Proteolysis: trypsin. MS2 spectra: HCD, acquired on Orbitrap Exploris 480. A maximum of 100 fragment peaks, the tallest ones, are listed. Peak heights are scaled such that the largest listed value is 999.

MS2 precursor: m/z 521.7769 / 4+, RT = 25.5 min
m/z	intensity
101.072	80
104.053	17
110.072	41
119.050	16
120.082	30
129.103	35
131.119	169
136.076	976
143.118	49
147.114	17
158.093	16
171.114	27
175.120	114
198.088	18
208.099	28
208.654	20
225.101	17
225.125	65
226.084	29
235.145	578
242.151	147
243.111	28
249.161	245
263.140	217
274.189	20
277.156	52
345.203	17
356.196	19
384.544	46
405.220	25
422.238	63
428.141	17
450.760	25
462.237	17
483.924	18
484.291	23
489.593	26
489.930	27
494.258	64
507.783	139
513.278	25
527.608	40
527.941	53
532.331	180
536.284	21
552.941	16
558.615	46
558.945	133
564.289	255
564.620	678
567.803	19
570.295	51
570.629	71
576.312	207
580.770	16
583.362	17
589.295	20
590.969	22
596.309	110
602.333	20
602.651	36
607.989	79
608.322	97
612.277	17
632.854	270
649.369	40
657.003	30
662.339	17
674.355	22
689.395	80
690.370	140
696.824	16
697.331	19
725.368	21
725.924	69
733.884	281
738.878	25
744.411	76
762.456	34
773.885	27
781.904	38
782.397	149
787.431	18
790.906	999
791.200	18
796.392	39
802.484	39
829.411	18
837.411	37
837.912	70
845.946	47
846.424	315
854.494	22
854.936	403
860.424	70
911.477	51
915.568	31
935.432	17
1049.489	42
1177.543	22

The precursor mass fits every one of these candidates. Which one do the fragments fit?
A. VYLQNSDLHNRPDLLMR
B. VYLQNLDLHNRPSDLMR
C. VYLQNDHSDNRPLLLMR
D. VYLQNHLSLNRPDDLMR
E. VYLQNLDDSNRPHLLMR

A fits best.

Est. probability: 0.99
What each peak is:
imm(Q) 101.072
imm(M) 104.053
imm(H) 110.072
imm(Y) 136.076
y1-NH3 158.093
y1 175.120
a2 235.145
internal-LQ 242.151
internal-QN 243.111
internal-YL-CO 249.161
b2 263.140
internal-YL 277.156
internal-LQN 356.196
y9^3 384.544
y10^3 422.238
y7^2 450.760
y12^3 489.593
y12^3+i 489.930
y8^2 507.783
y13^3 527.608
y13^3+i 527.941
y4 532.331
y9-NH3^2 567.803
y14^3 570.295
y14^3+i 570.629
y9^2 576.312
y15^3 607.989
y15^3+i 608.322
y10^2 632.854
y16^3 662.339
y11^2 690.370
y12-NH3^2 725.368
y12^2 733.884
y6 744.411
y13-H2O^2 781.904
y13-NH3^2 782.397
y13^2 790.906
y14-NH3^2 846.424
y14^2 854.936
y15^2 911.477
Probably co-isolated: LGVEHIIISADIKR (3+), giving b2 171.114, b5 536.284, b6 649.369, y6 689.395, b7 762.456, y7 802.484, y8 915.568